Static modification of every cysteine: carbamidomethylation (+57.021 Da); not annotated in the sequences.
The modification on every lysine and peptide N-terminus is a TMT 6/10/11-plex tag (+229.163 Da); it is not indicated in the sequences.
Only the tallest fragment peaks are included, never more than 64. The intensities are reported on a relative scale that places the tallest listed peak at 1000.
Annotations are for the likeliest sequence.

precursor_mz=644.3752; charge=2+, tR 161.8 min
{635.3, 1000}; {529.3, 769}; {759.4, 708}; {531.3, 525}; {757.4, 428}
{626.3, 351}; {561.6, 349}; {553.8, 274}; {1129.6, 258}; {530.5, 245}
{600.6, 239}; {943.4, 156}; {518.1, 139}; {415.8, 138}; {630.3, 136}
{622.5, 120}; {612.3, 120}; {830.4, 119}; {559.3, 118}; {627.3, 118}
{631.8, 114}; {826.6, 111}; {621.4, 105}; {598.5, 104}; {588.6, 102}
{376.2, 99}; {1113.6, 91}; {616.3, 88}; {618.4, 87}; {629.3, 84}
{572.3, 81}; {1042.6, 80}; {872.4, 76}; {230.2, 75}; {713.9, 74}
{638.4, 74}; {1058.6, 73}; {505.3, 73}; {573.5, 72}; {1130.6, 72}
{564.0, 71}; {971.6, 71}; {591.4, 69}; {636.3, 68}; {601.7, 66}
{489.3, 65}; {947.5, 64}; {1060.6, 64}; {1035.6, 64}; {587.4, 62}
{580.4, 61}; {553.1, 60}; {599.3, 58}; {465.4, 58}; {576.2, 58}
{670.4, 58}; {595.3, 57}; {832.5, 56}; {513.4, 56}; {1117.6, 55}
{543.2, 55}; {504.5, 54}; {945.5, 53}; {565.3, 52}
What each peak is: {"635.3": "prec-H2O++", "529.3": "y5", "759.4": "b5", "531.3": "b3", "757.4": "y7", "626.3": "b4-H2O", "943.4": "b7", "830.4": "b6", "1113.6": "b9", "616.3": "a4", "1042.6": "b8", "872.4": "y8", "971.6": "y9", "513.4": "b3-H2O"}
Candidate: SVDLDALVAR, probability 99%
Chemical formula: C53[13C]4H99N14[15N]O18 | Calculated monoisotopic mass: 1286.7397 Da | Mass error: -3.0 ppm | Share of listed intensity explained: 48% | Bond coverage: 8 of 9 | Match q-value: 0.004 | Stretches of unproven order: L4-D5

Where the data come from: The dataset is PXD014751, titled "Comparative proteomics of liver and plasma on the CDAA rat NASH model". Sample: Rattus norvegicus. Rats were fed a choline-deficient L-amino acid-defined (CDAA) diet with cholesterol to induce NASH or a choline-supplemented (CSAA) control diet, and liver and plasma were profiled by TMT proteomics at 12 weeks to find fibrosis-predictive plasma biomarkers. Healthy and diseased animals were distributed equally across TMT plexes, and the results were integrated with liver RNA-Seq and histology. Liver homogenised, or plasma depleted of six abundant proteins; SDS denaturation, TCEP/iodoacetamide, acetone precipitation, trypsin/LysC digest, TMT labelling, high-pH reversed-phase fractionation into 8 fractions; nanoLC C18 75 cm, Orbitrap Fusion Lumos SPS-MS3. Digestion of the proteins employed trypsin. Instrument = Orbitrap Fusion Lumos; fragmentation = CID. Expect fragment mass errors of up to 0.5 m/z.